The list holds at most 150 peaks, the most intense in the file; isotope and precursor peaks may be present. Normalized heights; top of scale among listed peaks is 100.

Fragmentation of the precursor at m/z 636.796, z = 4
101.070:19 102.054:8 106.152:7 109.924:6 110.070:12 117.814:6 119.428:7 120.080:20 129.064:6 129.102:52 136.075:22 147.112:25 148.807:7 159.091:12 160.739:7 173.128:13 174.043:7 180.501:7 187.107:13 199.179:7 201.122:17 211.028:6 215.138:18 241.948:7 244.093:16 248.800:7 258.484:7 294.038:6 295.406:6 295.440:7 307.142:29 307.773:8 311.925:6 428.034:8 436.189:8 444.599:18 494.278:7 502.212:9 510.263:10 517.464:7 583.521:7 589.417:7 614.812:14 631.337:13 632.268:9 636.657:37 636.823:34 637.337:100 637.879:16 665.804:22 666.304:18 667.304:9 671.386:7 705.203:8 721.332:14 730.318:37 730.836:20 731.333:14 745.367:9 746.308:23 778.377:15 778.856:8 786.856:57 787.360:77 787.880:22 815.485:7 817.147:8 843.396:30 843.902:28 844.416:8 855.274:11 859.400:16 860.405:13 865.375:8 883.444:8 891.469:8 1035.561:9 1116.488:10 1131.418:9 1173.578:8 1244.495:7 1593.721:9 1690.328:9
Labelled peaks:
147.112 y1 +K
307.142 y2 +C[Carbamidomethyl]
436.189 y3 +E
665.804 y10^2
730.318 y11^2 +E
786.856 y12^2 +I
843.396 y13^2 +I
746.308 b7
129.102 y1-H2O
187.107 a2
101.070 Q immonium
102.054 E immonium
110.070 H immonium
136.075 Y immonium
666.304 y10^2 iso1
787.360 y12^2 iso1
843.902 y13^2 iso1
Peptide call: VDQSSDNIIIETLNHEHYEC[Carbamidomethyl]K [good]
PTMs: carbamidomethylation on C20 | Formula: C107H166N30O40S | Explained intensity: 38% | Protein match: Amine oxidase [flavin-containing] A (MAOA, P21397) | Species: Homo sapiens | Neutral mass: 2543.155 Da | Order not fixed by the main ion series: V1-N7, T12-Y18

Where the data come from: Species sampled: Homo sapiens. Note that fragmentation was by HCD.